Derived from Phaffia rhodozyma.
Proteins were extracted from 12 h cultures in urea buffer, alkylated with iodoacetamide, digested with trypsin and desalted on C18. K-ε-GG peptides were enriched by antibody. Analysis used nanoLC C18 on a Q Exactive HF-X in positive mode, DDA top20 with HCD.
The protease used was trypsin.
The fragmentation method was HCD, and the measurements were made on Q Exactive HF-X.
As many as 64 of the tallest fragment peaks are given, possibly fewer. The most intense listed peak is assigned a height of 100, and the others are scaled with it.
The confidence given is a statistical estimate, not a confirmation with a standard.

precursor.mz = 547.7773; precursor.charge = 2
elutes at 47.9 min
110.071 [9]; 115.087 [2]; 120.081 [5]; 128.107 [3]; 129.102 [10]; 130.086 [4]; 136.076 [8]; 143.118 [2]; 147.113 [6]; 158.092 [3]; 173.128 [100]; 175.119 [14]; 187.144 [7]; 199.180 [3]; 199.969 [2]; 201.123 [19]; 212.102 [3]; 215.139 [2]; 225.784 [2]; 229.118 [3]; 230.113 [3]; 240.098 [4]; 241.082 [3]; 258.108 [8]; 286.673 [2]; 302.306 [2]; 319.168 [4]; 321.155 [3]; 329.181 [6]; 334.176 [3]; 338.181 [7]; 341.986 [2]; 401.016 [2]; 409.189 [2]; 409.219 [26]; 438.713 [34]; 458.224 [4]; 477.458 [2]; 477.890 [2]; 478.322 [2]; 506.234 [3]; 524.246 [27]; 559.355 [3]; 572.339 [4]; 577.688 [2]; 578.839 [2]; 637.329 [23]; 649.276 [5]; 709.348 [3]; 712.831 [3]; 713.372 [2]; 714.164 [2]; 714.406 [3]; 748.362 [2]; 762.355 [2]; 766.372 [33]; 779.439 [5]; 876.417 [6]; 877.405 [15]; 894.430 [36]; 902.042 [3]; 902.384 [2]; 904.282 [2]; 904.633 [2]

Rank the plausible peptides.
#1 SIQEIDAYR (confidence 0.99)

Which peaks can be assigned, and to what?
ion	m/z
Imm-Y	136.076
y1-NH3	158.092
a2	173.128
y1	175.119
b2	201.123
internal ID	229.118
internal QE-CO	230.113
internal QE-H2O	240.098
internal QE	258.108
y5^2	319.168
y2-NH3	321.155
b3	329.181
y2	338.181
y3	409.219
y7-H2O^2	438.713
b4	458.224
y4-H2O	506.234
y4	524.246
y5	637.329
y6-H2O	748.362
y6	766.372
y7-H2O	876.417
y7-NH3	877.405
y7	894.430

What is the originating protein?
ATP-dependent RNA helicase DBP2-A (A0A0F7SPJ4), residues 97 to 105.

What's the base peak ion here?
m/z 173.128 is labelled a2, which refers to the first 2 residues (SI), charge 1+, minus CO.